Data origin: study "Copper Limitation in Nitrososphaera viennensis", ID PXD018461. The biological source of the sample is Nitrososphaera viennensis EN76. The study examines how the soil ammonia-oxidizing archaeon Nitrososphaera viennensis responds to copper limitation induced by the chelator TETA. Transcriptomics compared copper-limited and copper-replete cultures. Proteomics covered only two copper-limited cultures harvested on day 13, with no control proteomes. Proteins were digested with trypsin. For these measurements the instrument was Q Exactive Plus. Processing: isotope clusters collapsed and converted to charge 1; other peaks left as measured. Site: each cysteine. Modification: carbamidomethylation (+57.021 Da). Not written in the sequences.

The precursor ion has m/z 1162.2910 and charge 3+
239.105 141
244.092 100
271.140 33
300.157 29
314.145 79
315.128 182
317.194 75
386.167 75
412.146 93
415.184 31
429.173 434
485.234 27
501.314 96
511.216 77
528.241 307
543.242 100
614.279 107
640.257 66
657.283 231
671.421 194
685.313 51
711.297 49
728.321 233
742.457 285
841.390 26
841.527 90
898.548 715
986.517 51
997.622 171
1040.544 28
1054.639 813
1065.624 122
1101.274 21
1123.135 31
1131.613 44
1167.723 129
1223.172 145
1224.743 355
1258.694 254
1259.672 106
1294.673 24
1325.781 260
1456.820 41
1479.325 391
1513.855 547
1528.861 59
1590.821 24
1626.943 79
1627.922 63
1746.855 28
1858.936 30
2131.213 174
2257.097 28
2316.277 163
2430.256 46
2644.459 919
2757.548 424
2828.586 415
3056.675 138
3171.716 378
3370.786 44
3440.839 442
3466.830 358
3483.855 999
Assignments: y3 +AAR (317.194), y5 +AI (501.314), y7 +GI (671.421), y8 +A (742.457), y9 +V (841.527), y10 +G (898.548), y11 +V (997.622), y12 +G (1054.639), y13 +I (1167.723), y14 +G (1224.743), y15 +T (1325.781), y16 +M (1456.820), y17 +G (1513.855), y18 +I (1626.943), y22(2+) (1065.624), y23(2+) +D (1123.135), y24 +A (2316.277), y25(2+) +E (1223.172), y26(2+) +A (1258.694), y27 +K (2644.459), y28 +I (2757.548), y29 +A (2828.586), y30(2+) +E (1479.325), y31 +V (3056.675), y31(2+) (1528.861), y32 +D (3171.716), y34 +AQ (3370.786), b3 +[Carbamyl]-AAQ (314.145), b4 +D (429.173), b5 +V (528.241), b6 +E (657.283), b7 +A (728.321), b10 +IKA (1040.544), b17 (1858.936), b18(2+) +I (986.517), b4-17 (412.146), b5-17 (511.216), b6-17 (640.257), b7-17 (711.297), internal QD (244.092), internal VEA (300.157), internal AQD (315.128), internal DVEA (415.184)
Putative IDs:
- [Carbamyl]-AAQDVEAIKAEADRAYLIGMTGIGVGVAGIAIAAR: 0.25
Observed mass: 3483.851 Da